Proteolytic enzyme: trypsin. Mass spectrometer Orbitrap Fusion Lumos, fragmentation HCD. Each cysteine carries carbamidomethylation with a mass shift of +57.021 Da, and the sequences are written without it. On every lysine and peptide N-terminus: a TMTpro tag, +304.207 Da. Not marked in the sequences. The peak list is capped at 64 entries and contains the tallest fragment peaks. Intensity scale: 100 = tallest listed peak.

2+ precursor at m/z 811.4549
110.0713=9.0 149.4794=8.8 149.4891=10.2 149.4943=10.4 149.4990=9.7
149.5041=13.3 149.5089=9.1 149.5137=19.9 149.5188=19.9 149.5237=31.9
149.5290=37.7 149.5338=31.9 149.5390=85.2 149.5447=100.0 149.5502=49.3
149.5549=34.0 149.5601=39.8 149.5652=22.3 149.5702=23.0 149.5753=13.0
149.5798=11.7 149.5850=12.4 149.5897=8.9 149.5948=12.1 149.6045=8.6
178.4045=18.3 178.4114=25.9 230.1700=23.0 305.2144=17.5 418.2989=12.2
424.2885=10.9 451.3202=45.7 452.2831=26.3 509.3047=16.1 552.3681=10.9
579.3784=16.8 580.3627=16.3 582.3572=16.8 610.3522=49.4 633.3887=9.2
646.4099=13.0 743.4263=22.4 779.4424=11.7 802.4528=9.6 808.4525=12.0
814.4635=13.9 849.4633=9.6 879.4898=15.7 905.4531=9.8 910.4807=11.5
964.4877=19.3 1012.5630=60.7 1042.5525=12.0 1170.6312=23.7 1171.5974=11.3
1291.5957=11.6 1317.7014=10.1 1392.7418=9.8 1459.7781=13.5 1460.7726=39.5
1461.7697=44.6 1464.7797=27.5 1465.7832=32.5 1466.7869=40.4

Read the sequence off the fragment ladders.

The precursor appears at m/z 811.4549 with charge 2+; its neutral mass is 1620.895 Da.

For the y series, read from the C-terminus and start from water plus a proton (19.018):
y1 451.3202: +432.3024 = K(+304.21)
y2 580.3627: +129.0425 = E
y3 743.4263: +163.0636 = Y
y4 814.4635: +71.0372 = A
y6 1012.5630: +198.0995 = possibly P + T
y8 1170.6312: +158.0682 = possibly A + S, or G + T
Last y ion to MH+: 451.27 = F with the terminal +304.21

Here is the b series, read from the N-terminus and starting from a proton (1.007):
b1 452.2831: +451.2758 = F with the terminal +304.21
b2 509.3047: +57.0216 = G
b3 610.3522: +101.0475 = T
b5 808.4525: +198.1003 = possibly P + T
b6 879.4898: +71.0373 = A
b7 1042.5525: +163.0627 = Y
b8 1171.5974: +129.0449 = E
From the last b ion to the whole peptide (MH+ - H2O): 432.29 = K(+304.21)

These steps get as far as FGT(198.1003 Da)AYEK, leaving the gaps open.

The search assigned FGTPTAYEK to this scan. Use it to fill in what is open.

198.1003 = PT (calculated 198.100)
Calculated mass 1620.901 Da; observed 1620.895 Da.

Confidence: near certain, 99%
Ions assigned: y1 451.3202, y2 580.3627, y3 743.4263, y4 814.4635, y6 1012.5630, y8 1170.6312, b1 452.2831, b2 509.3047, b3 610.3522, b5 808.4525, b6 879.4898, b7 1042.5525, b8 1171.5974, a1 424.2885, a3 582.3572, precursor-H2O^2 802.4528, tag ion 305.2144